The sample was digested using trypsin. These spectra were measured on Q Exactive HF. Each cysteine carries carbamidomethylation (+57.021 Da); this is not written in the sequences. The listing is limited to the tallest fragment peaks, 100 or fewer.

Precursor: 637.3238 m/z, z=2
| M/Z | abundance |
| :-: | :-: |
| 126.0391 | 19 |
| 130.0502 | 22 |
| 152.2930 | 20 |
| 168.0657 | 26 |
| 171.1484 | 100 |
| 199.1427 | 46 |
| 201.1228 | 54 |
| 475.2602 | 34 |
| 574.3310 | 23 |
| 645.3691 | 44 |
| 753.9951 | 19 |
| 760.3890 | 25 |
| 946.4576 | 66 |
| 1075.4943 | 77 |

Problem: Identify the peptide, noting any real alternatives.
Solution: VVEGEDAVNVSR - firm

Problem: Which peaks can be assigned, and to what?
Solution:
y4	475.2602
y5 +V	574.3310
y6 +A	645.3691
y7 +D	760.3890
y9 +GE	946.4576
y10 +E	1075.4943
b2 +VV	199.1427
a2	171.1484

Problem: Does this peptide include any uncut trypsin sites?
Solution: None present.

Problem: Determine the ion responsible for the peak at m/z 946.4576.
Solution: The peak at m/z 946.4576 comes from y9, that is, the last 9 residues (GEDAVNVSR), charge 1+.

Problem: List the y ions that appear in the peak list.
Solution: y4, y5, y6, y7, y9 and y10.

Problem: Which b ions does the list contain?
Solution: b2.